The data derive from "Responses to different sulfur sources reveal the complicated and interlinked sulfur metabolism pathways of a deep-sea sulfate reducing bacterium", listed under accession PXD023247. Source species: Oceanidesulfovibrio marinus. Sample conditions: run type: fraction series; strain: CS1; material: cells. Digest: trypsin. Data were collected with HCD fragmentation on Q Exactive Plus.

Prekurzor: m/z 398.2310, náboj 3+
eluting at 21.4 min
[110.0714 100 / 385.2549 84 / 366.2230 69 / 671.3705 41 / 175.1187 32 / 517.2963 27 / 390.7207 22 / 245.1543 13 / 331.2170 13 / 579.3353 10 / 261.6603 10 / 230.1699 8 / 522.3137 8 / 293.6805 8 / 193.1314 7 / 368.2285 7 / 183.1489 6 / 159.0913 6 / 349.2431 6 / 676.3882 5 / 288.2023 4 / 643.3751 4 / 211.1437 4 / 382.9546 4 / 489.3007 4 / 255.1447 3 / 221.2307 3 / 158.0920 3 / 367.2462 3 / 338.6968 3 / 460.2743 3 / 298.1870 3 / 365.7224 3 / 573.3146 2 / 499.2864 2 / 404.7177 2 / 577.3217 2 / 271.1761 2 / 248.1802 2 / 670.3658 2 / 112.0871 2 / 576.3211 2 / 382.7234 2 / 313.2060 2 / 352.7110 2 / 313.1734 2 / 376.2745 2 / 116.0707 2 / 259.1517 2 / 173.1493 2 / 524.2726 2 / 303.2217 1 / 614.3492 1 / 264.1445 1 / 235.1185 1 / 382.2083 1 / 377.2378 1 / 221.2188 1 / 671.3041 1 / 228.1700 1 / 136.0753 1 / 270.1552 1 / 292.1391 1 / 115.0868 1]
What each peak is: 175.1187 = y1; 288.2023 = y2; 385.2549 = y3; 193.1314 = y3^2; 522.3137 = y4; 261.6603 = y4^2; 579.3353 = y5; 676.3882 = y6; 338.6968 = y6^2; 331.2170 = b1; 517.2963 = b2; 614.3492 = b3; 671.3705 = b4; 404.7177 = b5^2; 158.0920 = y1-17; 271.1761 = y2-17; 367.2462 = y3-18; 368.2285 = y3-17; 499.2864 = b2-18; 303.2217 = a1; 489.3007 = a2; 643.3751 = a4; 183.1489 = int PL-28; 211.1437 = int PL; 235.1185 = int HP; 292.1391 = int PGH; 110.0714 = imm. H; 112.0871 = imm. R-17; 159.0913 = imm. W; 230.1699 = tag ion
Assignment: [TMT6plex]-TWPGHPLR
Conf.: almost certain
Modified residues: a TMT 6/10/11-plex tag on the N-terminus
Chemical formula: C53[13C]4H86N15[15N]O12
Theoretical neutral mass: 1191.6716 Da
Precursor error: -0.3 ppm
Intensity explained: 70%
Cleavages seen: 7 of 7
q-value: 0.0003
From protein: Multifunctional fusion protein (nuoB, A0ABX6NNN2)
Taxon: Oceanidesulfovibrio marinus
Observed mass: 1191.671 Da
Order not shown by the fragments: none